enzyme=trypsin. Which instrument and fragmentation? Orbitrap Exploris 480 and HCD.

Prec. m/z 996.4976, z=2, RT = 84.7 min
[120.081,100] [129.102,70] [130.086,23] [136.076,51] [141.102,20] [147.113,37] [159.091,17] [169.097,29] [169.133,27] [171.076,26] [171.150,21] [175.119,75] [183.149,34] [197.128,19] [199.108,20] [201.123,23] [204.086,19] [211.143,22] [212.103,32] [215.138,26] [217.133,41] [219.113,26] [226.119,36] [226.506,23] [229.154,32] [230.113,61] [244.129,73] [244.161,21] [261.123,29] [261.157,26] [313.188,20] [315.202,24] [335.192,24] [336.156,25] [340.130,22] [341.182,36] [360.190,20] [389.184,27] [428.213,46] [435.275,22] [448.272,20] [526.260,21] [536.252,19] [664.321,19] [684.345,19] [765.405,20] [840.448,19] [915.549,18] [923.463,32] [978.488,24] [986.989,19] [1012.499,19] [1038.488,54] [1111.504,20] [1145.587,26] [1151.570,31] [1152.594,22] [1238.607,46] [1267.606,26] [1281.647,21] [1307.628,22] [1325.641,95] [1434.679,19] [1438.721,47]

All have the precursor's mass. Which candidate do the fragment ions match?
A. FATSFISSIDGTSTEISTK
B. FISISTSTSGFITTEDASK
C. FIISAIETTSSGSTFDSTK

Choose A, FATSFISSIDGTSTEISTK. The matched b and y ions number 11 for A, 2 for B and 3 for C.

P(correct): 0.99
Annotated peaks:
- immonium F, 120.081
- y1-H2O, 129.102
- y1-NH3, 130.086
- y1, 147.113
- b2, 219.113
- y3, 335.192
- internal TSF, 336.156
- b4-H2O, 389.184
- y4, 448.272
- b5-H2O, 536.252
- y7, 765.405
- y9, 923.463
- y10, 1038.488
- y11, 1151.570
- y12, 1238.607
- y13-H2O, 1307.628
- y13, 1325.641
- y14, 1438.721